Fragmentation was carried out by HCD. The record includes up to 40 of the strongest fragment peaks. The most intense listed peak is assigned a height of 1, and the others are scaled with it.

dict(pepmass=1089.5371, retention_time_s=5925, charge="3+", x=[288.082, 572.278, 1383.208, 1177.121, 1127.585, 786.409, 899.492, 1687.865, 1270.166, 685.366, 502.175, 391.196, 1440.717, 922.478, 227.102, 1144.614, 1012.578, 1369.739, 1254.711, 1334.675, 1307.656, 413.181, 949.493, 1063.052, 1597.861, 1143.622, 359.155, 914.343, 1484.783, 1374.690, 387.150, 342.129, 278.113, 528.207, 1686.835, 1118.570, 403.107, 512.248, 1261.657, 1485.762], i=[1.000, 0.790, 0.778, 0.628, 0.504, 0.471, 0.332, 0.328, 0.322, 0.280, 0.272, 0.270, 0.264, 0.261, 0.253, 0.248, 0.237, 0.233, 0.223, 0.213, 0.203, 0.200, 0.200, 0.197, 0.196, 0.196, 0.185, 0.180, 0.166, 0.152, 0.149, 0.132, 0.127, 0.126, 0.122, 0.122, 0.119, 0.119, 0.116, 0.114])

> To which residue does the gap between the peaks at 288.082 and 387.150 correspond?
The step is 99.068; valine (V) has residue mass 99.068 and matches it.

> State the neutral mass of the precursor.
(m/z − 1.00728) × 3 = 3265.589 Da.

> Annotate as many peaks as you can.
mz,ion
572.278,y5
685.366,y6 +L
786.409,y7 +T
899.492,y8 +L
1012.578,y9 +L
1254.711,y11 +NK
1369.739,y12 +D
1484.783,y13 +D
1597.861,y14 +L
949.493,y17++ +NSV
1063.052,y19++ +NL
1127.585,y20++ +E
1177.121,y21++ +V
1270.166,y22++ +W
1334.675,y23++ +E
1383.208,y24++ +P
1440.717,y25++ +D
288.082,b3 +DGD
387.150,b4 +V
502.175,b5 +D
914.343,b8 +PEW
1118.570,y20-H2O++
1261.657,y22-NH3++
1374.690,y24-NH3++
359.155,a4
227.102,internal PE
342.129,internal DPE
413.181,internal PEW
512.248,internal PEWV
528.207,internal DPEW

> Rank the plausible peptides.
DGDVDPEWVENLNSVLDDNKLLTLPNGER (probable)

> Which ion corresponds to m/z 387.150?
m/z 387.150 is due to b4, that is, the first 4 residues (DGDV), charge 1+.

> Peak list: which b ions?
b3, b4, b5 and b8.